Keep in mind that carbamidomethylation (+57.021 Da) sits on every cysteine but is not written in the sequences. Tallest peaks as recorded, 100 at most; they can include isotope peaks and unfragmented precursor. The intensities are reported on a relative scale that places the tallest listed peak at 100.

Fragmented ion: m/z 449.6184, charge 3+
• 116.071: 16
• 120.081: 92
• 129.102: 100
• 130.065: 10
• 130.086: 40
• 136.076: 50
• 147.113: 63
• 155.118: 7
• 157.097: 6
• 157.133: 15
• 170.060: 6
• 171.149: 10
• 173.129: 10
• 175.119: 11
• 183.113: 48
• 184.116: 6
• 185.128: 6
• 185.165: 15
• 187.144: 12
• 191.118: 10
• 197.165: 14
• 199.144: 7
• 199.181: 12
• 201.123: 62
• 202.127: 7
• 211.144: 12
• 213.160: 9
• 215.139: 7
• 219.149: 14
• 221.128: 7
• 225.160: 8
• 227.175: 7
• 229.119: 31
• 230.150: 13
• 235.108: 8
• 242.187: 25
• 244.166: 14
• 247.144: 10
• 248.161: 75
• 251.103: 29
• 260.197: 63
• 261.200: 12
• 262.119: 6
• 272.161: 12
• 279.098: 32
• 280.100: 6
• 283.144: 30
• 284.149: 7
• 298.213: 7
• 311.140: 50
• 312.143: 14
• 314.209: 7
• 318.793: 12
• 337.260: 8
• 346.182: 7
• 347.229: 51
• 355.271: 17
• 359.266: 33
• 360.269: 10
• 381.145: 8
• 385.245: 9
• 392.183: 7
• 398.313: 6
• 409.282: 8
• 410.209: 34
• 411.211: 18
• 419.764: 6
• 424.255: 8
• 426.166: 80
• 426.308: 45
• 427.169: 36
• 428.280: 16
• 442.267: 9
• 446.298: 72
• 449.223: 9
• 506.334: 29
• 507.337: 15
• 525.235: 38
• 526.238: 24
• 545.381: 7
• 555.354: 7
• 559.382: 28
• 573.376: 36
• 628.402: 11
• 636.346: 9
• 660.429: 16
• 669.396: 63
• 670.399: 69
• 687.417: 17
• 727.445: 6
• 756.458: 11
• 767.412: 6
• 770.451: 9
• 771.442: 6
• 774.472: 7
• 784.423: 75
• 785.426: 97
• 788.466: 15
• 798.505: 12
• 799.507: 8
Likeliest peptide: KLIAFNTLVVTK
Probability: 0.99
PTMs: none | Precursor mass error: +0.0 ppm | Observed mass: 1345.833 Da
Annotated peaks:
  147.11 y1
  248.16 y2
  347.23 y3
  446.30 y4
  559.38 y5
  660.43 y6
  774.47 y7
  242.19 b2
  355.27 b3
  426.31 b4
  573.38 b5
  687.42 b6
  788.47 b7
  129.10 y1-H2O
  130.09 y1-NH3
  230.15 y2-H2O
  116.07 y2-NH3++
  215.14 y4-NH3++
  756.46 y7-H2O
  225.16 b2-NH3
  337.26 b3-H2O
  409.28 b4-NH3
  670.40 b6-NH3
  770.45 b7-H2O
  771.44 b7-NH3
  398.31 a4
  545.38 a5
  157.13 int. IA-CO
  171.15 int. VV-CO
  173.13 int. VT-CO
  183.11 int. VT-H2O
  185.13 int. IA
  185.17 int. LV-CO
  199.14 int. VV
  199.18 int. LI-CO
  201.12 int. VT
  213.16 int. LV
  227.18 int. LI
  262.12 int. FN
  298.21 int. LIA
  314.21 int. TLV
  120.08 F immonium
  184.12 int. VT-H2O isotope
  202.13 int. VT isotope
Further peaks fit a co-eluting peptide: LDYFVIK/2 at m/z 449.26, with b2 229.12, y2 260.20, y3 359.27, b3 392.18, y4 506.33, y5 669.40, y6 784.42

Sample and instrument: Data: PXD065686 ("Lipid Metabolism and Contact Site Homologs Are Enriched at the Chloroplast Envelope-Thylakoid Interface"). Organism of origin: Lathyrus oleraceus. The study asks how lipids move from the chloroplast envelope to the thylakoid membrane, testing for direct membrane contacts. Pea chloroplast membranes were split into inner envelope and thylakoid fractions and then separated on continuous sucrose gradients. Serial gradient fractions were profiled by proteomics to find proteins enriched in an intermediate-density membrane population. Experimental condition: material: chloroplast membrane fraction; extract: sucrose gradient membrane fraction, in-gel tryptic digest. Digestion was done with trypsin. The mass spectrometer was Orbitrap Eclipse.